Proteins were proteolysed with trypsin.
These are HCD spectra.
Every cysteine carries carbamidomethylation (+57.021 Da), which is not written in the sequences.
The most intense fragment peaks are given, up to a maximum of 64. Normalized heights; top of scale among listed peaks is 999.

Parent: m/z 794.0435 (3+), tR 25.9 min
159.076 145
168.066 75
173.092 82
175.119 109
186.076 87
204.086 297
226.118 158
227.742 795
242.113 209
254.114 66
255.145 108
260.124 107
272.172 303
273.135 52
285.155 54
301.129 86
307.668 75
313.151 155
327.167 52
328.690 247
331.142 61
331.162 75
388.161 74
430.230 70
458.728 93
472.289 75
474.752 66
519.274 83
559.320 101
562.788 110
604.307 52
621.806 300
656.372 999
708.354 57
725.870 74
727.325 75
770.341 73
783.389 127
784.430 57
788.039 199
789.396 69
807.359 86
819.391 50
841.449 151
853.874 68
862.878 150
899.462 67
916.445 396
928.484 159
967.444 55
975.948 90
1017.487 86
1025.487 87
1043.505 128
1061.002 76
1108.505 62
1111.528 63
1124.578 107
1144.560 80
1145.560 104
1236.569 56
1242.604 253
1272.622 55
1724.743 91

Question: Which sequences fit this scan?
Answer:
1) SATAVSYHYQQTDSGQPSSIPR: 99%

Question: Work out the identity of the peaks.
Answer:
- y1, 175.119
- y2, 272.172
- y4, 472.289
- y5, 559.320
- y6, 656.372
- y6^2+, 328.690
- y7, 784.430
- y8, 841.449
- y9, 928.484
- y10, 1043.505
- y11, 1144.560
- y12, 1272.622
- y17^2+, 975.948
- y18^2+, 1025.487
- y19^2+, 1061.002
- y20^2+, 1111.528
- b2, 159.076
- b3, 260.124
- b4, 331.162
- b5, 430.230
- b10, 1108.505
- b11, 1236.569
- b14^2+, 770.341
- b16, 1724.743
- b16^2+, 862.878
- y2-NH3, 255.145
- y17-NH3^2+, 967.444
- b3-H2O, 242.113
- b4-H2O, 313.151
- b16-H2O^2+, 853.874
- p-H2O^3+, 788.039
- AT internal, 173.092
- QP internal, 226.118
- YH-CO internal, 273.135
- YH internal, 301.129
- SYH internal, 388.161
- y11 M+1, 1145.560

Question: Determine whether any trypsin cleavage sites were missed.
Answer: No missed cleavages.

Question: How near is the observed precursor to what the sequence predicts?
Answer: With a calculated m/z of 794.0436, the error comes to -0.2 ppm.